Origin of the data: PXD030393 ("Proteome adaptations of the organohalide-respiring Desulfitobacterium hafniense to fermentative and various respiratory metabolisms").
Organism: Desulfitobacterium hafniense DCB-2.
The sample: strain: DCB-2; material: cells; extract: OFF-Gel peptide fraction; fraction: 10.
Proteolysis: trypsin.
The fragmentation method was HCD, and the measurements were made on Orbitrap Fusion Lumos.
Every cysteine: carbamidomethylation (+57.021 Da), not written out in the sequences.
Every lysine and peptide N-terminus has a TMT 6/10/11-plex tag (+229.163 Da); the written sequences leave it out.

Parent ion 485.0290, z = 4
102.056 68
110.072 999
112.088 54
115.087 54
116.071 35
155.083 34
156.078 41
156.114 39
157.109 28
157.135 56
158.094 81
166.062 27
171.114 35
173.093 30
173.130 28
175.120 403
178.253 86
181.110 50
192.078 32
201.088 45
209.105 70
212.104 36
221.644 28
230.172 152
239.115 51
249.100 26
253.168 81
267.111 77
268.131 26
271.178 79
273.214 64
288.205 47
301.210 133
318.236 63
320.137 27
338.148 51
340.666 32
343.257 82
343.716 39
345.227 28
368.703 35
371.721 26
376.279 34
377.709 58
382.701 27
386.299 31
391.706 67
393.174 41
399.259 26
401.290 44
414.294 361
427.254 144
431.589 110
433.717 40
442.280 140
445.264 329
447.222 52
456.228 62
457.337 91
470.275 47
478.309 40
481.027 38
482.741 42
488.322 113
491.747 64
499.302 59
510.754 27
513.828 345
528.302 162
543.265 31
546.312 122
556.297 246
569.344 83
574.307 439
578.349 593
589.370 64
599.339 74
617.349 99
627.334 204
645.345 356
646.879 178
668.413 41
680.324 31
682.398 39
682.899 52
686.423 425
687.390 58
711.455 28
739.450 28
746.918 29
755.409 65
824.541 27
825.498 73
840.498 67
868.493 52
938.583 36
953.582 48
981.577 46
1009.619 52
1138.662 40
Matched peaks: nothing assigned
Call: none found
Observed mass: 1936.087 Da